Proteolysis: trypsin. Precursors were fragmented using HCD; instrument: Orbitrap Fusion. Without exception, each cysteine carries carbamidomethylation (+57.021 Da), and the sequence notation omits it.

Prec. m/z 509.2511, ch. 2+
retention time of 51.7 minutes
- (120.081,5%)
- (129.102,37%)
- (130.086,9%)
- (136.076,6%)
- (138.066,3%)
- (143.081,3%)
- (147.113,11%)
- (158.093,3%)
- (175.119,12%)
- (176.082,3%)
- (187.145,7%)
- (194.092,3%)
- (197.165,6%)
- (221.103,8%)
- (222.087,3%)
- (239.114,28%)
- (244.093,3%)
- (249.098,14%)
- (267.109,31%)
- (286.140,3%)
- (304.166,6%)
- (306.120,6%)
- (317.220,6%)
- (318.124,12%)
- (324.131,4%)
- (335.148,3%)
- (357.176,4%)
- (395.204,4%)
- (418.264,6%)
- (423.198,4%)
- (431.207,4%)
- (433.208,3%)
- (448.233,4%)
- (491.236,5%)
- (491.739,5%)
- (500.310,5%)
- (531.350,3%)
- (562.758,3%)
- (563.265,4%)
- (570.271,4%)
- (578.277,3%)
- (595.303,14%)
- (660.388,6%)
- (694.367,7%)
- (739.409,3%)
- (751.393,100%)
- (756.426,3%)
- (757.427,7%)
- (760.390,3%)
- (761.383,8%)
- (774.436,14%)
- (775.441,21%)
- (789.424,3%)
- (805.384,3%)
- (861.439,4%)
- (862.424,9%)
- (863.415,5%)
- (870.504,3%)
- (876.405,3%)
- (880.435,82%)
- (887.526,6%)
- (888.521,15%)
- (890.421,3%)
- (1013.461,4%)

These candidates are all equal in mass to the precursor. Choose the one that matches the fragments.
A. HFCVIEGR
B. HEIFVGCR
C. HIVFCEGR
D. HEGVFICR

HEGVFICR, candidate D. A count of matched b and y ions gives 2 for A, 6 for B, 2 for C and 11 for D.

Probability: 0.99
Matched peaks:
mz,ion
120.081,immonium F
158.093,y(1)-17
175.119,y(1)
239.114,a(2)
249.098,b(2)-18
267.109,b(2)
286.140,EGV internal
304.166,GVF internal
306.120,b(3)-18
318.124,y(2)-17
324.131,b(3)
335.148,y(2)
395.204,a(4)
423.198,b(4)
431.207,y(3)-17
433.208,EGVF internal
448.233,y(3)
570.271,b(5)
578.277,y(4)-17
595.303,y(4)
694.367,y(5)
751.393,y(6)
862.424,y(7)-18
863.415,y(7)-17
880.435,y(7)
Likely co-fragmented peptide: KINELTGIK [z=2] - y(1) 147.113, y(3) 317.220, y(4) 418.264, y(5) 531.350, y(6) 660.388, b(7) 756.426, y(7) 774.436, y(8) 887.526